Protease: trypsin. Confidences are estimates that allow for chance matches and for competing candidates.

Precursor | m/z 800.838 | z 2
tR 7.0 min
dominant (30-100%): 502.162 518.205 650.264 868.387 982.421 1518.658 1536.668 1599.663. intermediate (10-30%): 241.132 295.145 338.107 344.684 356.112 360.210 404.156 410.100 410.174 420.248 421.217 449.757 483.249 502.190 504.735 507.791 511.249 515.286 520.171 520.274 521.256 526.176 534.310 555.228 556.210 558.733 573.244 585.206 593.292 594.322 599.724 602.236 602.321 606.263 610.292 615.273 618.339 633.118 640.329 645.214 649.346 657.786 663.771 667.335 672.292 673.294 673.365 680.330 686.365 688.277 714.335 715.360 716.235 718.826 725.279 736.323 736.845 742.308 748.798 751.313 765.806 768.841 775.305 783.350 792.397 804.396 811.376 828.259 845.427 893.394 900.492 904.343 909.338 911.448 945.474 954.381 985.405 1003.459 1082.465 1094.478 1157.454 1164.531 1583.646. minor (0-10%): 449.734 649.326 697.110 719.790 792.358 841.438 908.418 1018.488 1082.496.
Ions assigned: 356.112 is b3-NH3, 502.162 is b4-H2O, 515.286 is y5-H2O, 520.171 is b4, 606.263 is y11-NH3++, 663.771 is y12-NH3++, 672.292 is y12++, 680.330 is y6, 736.323 is y13++, 768.841 is p-CH4SO++, 804.396 is y8-CH4SO, 811.376 is y7, 868.387 is y8, 982.421 is y9
First choice: EQDM[+15.9949]VNGMM[+15.9949]LSADK
Confidence in the match: secure, 98%
Modifications: oxidation on M4 and oxidation on M9
Chemical formula: C62H105N17O26S3
Backbone bonds with an ion: 7 of 13